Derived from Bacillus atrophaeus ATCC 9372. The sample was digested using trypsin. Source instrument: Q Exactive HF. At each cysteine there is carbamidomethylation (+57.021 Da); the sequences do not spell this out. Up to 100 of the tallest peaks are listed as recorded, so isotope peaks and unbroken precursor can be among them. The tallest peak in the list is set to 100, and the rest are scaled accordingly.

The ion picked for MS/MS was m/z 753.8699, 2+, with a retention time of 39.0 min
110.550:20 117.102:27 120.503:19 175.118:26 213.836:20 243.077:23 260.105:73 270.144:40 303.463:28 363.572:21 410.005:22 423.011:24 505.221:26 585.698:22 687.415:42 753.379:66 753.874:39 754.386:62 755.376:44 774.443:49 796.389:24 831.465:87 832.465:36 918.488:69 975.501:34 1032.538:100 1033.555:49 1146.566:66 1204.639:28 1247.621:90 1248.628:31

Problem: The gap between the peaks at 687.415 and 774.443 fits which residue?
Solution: The distance between the peaks is 87.028, which fits the residue mass of serine (S), 87.032.

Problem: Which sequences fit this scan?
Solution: {"VCTNGGSGSGGSVIVR": "almost certain, 99%"}

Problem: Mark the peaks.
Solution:
ion	m/z
y1	175.118
y7	687.415
y8	774.443
y9	831.465
y10	918.488
y12	1032.538
y14	1247.621
b2	260.105
y9 13C	832.465
y14 13C	1248.628

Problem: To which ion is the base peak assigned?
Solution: The signal at m/z 1032.538 corresponds to y12, namely the last 12 residues (GGSGSGGSVIVR), charge 1+.

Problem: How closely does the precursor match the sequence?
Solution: The calculated m/z comes out at 753.8701, for an error of -0.3 ppm.